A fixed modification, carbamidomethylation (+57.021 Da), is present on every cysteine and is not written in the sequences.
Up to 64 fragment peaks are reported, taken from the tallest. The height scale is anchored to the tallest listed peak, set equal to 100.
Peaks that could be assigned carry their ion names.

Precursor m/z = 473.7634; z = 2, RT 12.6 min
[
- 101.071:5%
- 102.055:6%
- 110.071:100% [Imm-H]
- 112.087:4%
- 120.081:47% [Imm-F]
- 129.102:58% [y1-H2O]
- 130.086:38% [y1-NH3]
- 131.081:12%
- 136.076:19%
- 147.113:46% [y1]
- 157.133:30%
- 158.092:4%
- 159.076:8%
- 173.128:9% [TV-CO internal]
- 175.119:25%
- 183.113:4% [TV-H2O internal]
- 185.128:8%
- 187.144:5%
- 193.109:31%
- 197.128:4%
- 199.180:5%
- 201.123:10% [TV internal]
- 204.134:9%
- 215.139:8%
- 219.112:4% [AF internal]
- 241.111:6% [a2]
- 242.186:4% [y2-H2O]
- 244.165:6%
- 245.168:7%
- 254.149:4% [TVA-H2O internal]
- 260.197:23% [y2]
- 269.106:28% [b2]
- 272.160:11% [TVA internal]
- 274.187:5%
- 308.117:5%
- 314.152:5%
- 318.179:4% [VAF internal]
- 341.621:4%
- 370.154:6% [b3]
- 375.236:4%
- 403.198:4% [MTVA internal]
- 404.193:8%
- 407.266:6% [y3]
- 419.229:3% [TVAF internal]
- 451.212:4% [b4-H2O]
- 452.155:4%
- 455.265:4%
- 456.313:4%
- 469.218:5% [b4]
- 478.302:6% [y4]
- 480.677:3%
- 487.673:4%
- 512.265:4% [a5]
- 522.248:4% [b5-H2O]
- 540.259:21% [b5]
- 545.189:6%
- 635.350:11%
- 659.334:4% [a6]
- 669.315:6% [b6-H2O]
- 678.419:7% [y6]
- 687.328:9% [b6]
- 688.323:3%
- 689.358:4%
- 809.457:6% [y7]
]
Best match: HMTVAFLK - 99%
Modified residues: none; Elemental formula: C44H71N11O10S; Precursor error: +1.7 ppm; Share of listed intensity explained: 65%; Cleavages seen: 7 of 7; Source protein: Galactose-3-O-sulfotransferase 3 (GAL3ST3, Q96A11); Protein positions: 63-70; Species: Homo sapiens; Order not fixed by the main ion series: none

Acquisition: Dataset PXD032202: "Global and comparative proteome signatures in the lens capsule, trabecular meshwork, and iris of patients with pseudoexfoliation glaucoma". Species of origin: Homo sapiens. Tissue lysed in guanidine-HCl, reduced with TCEP, alkylated with iodoacetamide, trypsin digested, C18 cleanup; EASY-nLC 1000 nanoLC (90 min gradient) on Q Exactive, top10 HCD DDA, label-free. Sample details: clinical group: pseudoexfoliation glaucoma. The digesting enzyme was trypsin. Recorded with HCD fragmentation (instrument: Q Exactive).